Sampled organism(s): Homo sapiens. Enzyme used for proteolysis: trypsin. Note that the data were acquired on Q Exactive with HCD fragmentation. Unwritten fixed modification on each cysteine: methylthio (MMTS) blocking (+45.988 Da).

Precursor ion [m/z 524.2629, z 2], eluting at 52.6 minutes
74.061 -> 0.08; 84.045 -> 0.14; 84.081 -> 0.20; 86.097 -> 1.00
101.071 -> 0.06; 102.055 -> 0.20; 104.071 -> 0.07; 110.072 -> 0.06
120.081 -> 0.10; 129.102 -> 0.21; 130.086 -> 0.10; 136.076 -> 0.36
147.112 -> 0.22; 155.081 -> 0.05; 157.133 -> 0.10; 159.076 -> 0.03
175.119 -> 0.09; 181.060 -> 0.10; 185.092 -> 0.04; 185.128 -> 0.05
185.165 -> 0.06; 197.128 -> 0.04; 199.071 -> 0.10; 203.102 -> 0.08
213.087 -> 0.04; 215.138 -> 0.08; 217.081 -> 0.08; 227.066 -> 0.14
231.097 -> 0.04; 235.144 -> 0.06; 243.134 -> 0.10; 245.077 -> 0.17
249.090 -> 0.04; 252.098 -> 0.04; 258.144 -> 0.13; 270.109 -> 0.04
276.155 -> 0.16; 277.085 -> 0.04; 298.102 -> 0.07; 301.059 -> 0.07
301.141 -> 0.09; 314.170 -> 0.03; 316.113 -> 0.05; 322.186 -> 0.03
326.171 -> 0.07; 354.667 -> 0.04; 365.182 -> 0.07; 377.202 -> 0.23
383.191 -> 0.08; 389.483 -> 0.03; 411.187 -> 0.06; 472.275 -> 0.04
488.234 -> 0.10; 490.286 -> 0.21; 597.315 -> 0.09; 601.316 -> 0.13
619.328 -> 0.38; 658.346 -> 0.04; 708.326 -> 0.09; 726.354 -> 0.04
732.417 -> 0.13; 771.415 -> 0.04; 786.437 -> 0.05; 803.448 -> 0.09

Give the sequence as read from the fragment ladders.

A precursor at m/z 524.2629 with charge 2+ means a neutral mass of 1046.511 Da.

From a start of water plus a proton (19.018), the y ions read from the C-terminal end:
y1 147.112: +128.094 = K
y2 276.155: +129.043 = E
y3 377.202: +101.047 = T
y4 490.286: +113.084 = L/I
y5 619.328: +129.042 = E
y6 732.417: +113.089 = L/I
y7 803.448: +71.031 = A
From the last y ion up to MH+: 244.07 = a gap that may be D + E, or M(+15.99) + P (this step gives no order)

From the N-terminus, the b series, with one proton (1.007) as its origin:
b2 245.077: +244.070 = a gap that may be D + E, or M(+15.99) + P (this step gives no order)
b3 316.113: +71.036 = A

What the steps support is [244.070 Da]ALELTEK; they leave the rest open. Leu and Ile weigh the same, so both are written L.

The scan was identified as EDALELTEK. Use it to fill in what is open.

The gap of 244.070 is ED, calculated 244.070.
Peptide mass: 1046.513 Da (calculated).

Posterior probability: 0.99
Marked peaks:
y1+: 147.112
y2+: 276.155
y3+: 377.202
y4+: 490.286
y5+: 619.328
y6+: 732.417
y7+: 803.448
b2+: 245.077
b3+: 316.113
y1-H2O+: 129.102
y1-NH3+: 130.086
y2-H2O+: 258.144
y4-H2O+: 472.275
y5-H2O+: 601.316
b2-H2O+: 227.066
b3-H2O+: 298.102
b4-H2O+: 411.187
a1+: 102.055
a2+: 217.081
int. AL-CO: 157.133
int. AL: 185.128
int. LT-H2O: 197.128
int. TE-CO: 203.102
int. TE-H2O: 213.087
int. LT: 215.138
int. TE: 231.097
int. LE: 243.134
int. ALE: 314.170
imm(T): 74.061
imm(E-H2O): 84.045
imm(K-NH3): 84.081
imm(L/I): 86.097